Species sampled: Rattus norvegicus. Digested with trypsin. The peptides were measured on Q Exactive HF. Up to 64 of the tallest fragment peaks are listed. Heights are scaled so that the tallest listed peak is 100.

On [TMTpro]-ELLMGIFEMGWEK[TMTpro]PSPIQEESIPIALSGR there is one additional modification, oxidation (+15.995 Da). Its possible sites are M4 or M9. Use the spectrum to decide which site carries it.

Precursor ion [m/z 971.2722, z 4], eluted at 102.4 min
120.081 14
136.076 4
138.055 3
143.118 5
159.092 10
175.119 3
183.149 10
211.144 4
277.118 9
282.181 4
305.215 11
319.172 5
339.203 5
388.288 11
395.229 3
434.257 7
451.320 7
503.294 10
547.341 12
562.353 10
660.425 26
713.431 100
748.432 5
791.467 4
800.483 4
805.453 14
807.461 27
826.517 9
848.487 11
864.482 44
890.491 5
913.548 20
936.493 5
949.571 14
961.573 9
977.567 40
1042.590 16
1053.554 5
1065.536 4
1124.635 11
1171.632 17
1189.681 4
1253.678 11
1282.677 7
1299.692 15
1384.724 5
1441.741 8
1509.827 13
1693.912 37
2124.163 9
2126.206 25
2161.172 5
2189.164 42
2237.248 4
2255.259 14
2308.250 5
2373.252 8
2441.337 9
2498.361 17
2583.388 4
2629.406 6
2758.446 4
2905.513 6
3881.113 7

Compatible with b4 at 807.461, b5 at 864.482 and b6 at 977.567: M4. Not compatible: M9. So it is M4: [TMTpro]-ELLM[Oxidation]GIFEMGWEK[TMTpro]PSPIQEESIPIALSGR.

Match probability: 0.99
Peak annotations: {"imm(F)": 120.081, "imm(W)": 159.092, "y1": 175.119, "internal PI-CO": 183.149, "internal PI": 211.144, "internal FE": 277.118, "internal PIA": 282.181, "tag ion": 305.215, "y3": 319.172, "internal PIQ": 339.203, "internal PSPI": 395.229, "b1": 434.257, "y5": 503.294, "b2": 547.341, "internal EK[TMTpro]": 562.353, "b3": 660.425, "y7": 713.431, "internal WEK[TMTpro]": 748.432, "b5-CH4SO": 800.483, "internal GWEK[TMTpro]": 805.453, "b4": 807.461, "y8": 826.517, "b5": 864.482, "y9": 913.548, "a6": 949.571, "b6": 977.567, "y10": 1042.590, "b7": 1124.635, "y11": 1171.632, "b8-CH4SO": 1189.681, "b8": 1253.678, "y12": 1299.692, "b9": 1384.724, "b10": 1441.741, "y14": 1509.827, "y16": 1693.912, "y17": 2126.206, "a13": 2161.172, "b13": 2189.164, "y18-H2O": 2237.248, "y18": 2255.259, "b15": 2373.252, "y19": 2441.337, "y20": 2498.361, "b17": 2583.388, "y21": 2629.406, "y22": 2758.446, "y23": 2905.513}